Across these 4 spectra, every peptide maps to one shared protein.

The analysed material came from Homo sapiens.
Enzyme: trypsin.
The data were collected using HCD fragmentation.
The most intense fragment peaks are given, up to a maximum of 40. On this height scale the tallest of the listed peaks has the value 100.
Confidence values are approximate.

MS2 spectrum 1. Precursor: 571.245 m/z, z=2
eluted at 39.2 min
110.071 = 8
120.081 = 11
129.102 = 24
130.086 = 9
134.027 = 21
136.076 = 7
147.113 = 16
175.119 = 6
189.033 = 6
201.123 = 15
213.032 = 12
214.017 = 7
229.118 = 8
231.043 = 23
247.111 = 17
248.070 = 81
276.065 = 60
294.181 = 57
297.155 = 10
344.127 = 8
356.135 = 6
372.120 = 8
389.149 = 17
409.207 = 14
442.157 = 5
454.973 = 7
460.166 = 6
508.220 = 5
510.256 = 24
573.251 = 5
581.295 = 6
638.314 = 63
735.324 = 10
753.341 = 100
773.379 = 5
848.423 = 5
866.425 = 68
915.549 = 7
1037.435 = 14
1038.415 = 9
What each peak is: {"120.081": "Imm-F", "129.102": "y1-H2O", "130.086": "y1-NH3", "147.113": "y1", "201.123": "int. LD-CO", "229.118": "int. LD", "248.070": "a2", "276.065": "b2", "294.181": "y2", "372.120": "b3-NH3", "389.149": "b3", "409.207": "y3", "510.256": "y4", "581.295": "y5", "638.314": "y6", "735.324": "y7-H2O", "753.341": "y7", "848.423": "y8-H2O", "866.425": "y8"}
Candidate sequences:
- N(+0.98)C(+57.02)LDGATDFK: 0.99

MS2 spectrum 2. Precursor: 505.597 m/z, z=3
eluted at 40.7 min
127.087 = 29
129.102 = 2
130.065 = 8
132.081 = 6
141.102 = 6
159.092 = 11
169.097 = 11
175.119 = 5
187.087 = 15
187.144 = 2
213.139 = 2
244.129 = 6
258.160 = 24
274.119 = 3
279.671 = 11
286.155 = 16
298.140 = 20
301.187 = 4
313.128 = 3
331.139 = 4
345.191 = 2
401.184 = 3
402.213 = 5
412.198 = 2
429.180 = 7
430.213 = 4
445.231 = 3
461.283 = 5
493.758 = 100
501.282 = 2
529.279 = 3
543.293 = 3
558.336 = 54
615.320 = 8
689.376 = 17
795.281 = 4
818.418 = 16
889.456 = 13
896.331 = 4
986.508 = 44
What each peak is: {"141.102": "int. PA-CO", "159.092": "Imm-W", "169.097": "int. PA", "175.119": "y1", "244.129": "int. SGV", "258.160": "a2", "274.119": "int. WS", "279.671": "y5++", "286.155": "b2", "298.140": "int. PAE", "313.128": "int. WSG-H2O", "331.139": "int. WSG", "345.191": "y6++", "402.213": "a4", "412.198": "b4-H2O", "429.180": "int. PAEM", "430.213": "b4", "445.231": "y8++", "461.283": "y4", "493.758": "y9++", "501.282": "a5", "529.279": "b5", "543.293": "y10++", "558.336": "y5", "615.320": "y12++", "689.376": "y6", "818.418": "y7", "889.456": "y8", "986.508": "y9"}
Candidate sequences:
- VWSGVPAEMPGTKR: 0.99

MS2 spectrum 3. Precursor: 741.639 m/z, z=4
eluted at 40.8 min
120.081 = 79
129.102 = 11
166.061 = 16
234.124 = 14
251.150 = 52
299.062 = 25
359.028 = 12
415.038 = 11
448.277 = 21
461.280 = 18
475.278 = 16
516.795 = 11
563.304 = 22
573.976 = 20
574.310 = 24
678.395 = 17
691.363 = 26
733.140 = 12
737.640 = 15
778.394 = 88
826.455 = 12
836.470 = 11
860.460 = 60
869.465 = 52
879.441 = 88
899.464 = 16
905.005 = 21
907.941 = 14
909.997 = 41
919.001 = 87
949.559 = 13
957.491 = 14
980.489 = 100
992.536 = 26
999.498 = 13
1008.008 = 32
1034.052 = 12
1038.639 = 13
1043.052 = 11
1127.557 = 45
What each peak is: {"120.081": "Imm-F", "129.102": "y1-H2O", "251.150": "b2", "448.277": "y4", "475.278": "b9++", "516.795": "b10-H2O++", "563.304": "y5", "678.395": "b6", "691.363": "y6", "778.394": "y7", "836.470": "b8", "860.460": "b17-H2O++", "869.465": "b17++", "879.441": "y8", "907.941": "y17++", "909.997": "b18-H2O++", "919.001": "b18++", "957.491": "y18++", "980.489": "y9", "992.536": "b19++", "999.498": "y19-NH3++", "1008.008": "y19++", "1034.052": "b20-H2O++", "1043.052": "b20++", "1127.557": "y10"}
Candidate sequences:
- IHKEAVTGITVSRNGSSVFTTSQDSTLK: 0.99

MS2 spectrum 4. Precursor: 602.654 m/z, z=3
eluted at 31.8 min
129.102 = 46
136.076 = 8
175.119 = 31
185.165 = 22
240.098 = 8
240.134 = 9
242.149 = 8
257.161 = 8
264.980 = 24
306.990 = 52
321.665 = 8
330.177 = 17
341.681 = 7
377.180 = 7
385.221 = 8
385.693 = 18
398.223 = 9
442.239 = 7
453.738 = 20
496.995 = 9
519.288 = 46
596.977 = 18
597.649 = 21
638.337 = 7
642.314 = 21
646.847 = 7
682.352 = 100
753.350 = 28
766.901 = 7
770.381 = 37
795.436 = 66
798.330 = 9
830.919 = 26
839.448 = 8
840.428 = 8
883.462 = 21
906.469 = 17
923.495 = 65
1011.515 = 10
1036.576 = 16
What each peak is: {"136.076": "Imm-Y", "175.119": "y1", "240.134": "b2-NH3", "242.149": "int. QL", "257.161": "b2", "321.665": "b5++", "341.681": "y5++", "377.180": "b6-NH3++", "385.221": "b3", "385.693": "b6++", "398.223": "y6++", "442.239": "b7++", "453.738": "y7-NH3++", "519.288": "y4", "596.977": "p-NH3+++", "638.337": "y10-NH3++", "642.314": "b5", "646.847": "y10++", "682.352": "y5", "753.350": "b6-NH3", "770.381": "b6", "795.436": "y6", "830.919": "y13-NH3++", "883.462": "b7", "906.469": "y7-NH3", "923.495": "y7", "1011.515": "b8", "1036.576": "y8"}
Candidate sequences:
- KQQEQQLQLYSKER: 0.99

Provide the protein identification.
Protein FAN (NSMAF, Q92636).

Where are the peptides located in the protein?
KQQEQQLQLYSKER (7-20), NCLDGATDFK (434-443), IHKEAVTGITVSRNGSSVFTTSQDSTLK (628-655), VWSGVPAEMPGTKR (738-751).

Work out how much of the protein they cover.
A total of 66 of 917 residues (7%).